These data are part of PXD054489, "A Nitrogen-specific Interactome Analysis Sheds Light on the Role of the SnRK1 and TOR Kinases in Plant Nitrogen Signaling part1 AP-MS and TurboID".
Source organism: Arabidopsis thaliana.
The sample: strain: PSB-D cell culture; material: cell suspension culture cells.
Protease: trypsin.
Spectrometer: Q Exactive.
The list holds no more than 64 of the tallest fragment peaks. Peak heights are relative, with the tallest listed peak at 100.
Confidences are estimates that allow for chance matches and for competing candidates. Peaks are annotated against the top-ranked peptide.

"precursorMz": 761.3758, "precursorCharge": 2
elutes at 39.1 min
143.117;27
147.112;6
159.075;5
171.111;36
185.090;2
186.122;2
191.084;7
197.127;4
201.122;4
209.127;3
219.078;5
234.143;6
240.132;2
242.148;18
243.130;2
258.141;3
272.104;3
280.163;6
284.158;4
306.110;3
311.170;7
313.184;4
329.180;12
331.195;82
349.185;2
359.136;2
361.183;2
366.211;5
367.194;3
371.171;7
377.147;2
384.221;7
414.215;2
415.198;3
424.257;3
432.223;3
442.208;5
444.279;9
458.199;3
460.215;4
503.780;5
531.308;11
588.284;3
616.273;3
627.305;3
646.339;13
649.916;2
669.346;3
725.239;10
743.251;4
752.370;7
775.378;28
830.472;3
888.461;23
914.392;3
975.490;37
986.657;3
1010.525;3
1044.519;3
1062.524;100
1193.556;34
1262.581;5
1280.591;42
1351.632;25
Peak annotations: 147.11 (y1), 234.14 (y2), 331.20 (y3), 444.28 (y4), 531.31 (y5), 646.34 (y6), 775.38 (y7), 888.46 (y8), 975.49 (y9), 1062.52 (y10), 1193.56 (y11), 1280.59 (y12), 1351.63 (y13), 171.11 (b2), 242.15 (b3), 329.18 (b4), 460.22 (b5), 313.18 (y3-H2O), 1044.52 (y10-H2O), 588.28 (y11-H2O++), 1262.58 (y12-H2O), 311.17 (b4-H2O), 442.21 (b5-H2O), 616.27 (b7-H2O), 143.12 (a2), 432.22 (a5), 752.37 (parent-H2O++), 159.08 (internal-AS), 185.09 (internal-PS), 191.08 (internal-SM-CO), 201.12 (internal-SL), 219.08 (internal-SM), 243.13 (internal-LE), 306.11 (internal-SMS), 377.15 (internal-ASMS)
Interpretation: GLASMSSLEDSLPSK (99%)
Mods: none | Elemental formula: C63H108N16O25S | Mass error: -1.4 ppm | Neutral mass: 1520.737 Da | Stretches of unproven order: G1-L2